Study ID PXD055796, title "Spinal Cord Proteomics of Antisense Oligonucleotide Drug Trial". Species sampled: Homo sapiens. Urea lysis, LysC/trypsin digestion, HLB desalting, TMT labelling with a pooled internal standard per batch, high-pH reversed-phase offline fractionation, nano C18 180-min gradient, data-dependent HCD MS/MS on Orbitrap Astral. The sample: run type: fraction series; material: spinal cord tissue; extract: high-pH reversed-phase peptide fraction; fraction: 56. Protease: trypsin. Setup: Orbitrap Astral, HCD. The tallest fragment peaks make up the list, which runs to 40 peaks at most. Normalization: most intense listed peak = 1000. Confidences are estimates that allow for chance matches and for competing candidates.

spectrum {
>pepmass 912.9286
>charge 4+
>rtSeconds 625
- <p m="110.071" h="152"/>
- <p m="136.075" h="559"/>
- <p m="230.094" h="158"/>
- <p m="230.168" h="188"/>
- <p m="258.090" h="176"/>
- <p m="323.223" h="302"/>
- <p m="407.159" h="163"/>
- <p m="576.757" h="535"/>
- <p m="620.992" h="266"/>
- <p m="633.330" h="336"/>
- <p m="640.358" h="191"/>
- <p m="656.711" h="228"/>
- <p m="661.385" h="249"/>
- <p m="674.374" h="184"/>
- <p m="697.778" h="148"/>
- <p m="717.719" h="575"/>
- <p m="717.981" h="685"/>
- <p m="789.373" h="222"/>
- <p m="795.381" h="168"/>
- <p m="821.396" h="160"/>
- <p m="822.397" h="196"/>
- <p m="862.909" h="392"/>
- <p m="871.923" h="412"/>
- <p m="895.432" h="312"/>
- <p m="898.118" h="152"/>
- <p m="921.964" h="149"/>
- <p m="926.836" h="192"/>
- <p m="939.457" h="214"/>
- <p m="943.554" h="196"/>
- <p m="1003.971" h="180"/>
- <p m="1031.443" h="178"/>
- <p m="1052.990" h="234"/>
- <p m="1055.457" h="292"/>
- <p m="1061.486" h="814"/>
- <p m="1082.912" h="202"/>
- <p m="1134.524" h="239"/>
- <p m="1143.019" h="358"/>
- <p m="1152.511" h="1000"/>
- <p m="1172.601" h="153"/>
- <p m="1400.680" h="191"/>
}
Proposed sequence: [+304.2071]-GM[+15.9949]QELGVHPDQETYTDYVIPC[+57.0215]FDSVNSAR (prob. 90%)
Modified residues: a TMTpro tag on the N-terminus, oxidation on M2 and carbamidomethylation on C21
Elemental formula: C151[13C]7H239N39[15N]2O54S2
Monoisotopic mass: 3647.6833 Da
Mass error: +0.5 ppm
Explained intensity: 51%
Bond coverage: 10 of 28
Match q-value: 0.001
Source protein: Leucine-rich PPR motif-containing protein, mitochondrial (LRPPRC, P42704)
Residues: 464-492
Taxon: Homo sapiens
Observed mass: 3647.685 Da
Stretches of unproven order: G1-H8, P9-E12, Y14-T15, V18-I19, F22-D23, S24-R29
Matched peaks:
  110.071 imm. H
  136.075 imm. Y
  230.094 internal-PC[+57.0215]-CO
  258.090 internal-PC[+57.0215]
  576.757 y10++
  633.330 y6
  821.396 b12++
  862.909 b13-H2O++
  871.923 b13++
  895.432 y8
  1003.971 b15++
  1055.457 y9
  1061.486 b16++
  1143.019 b17++
  1152.511 y10
  1172.601 b8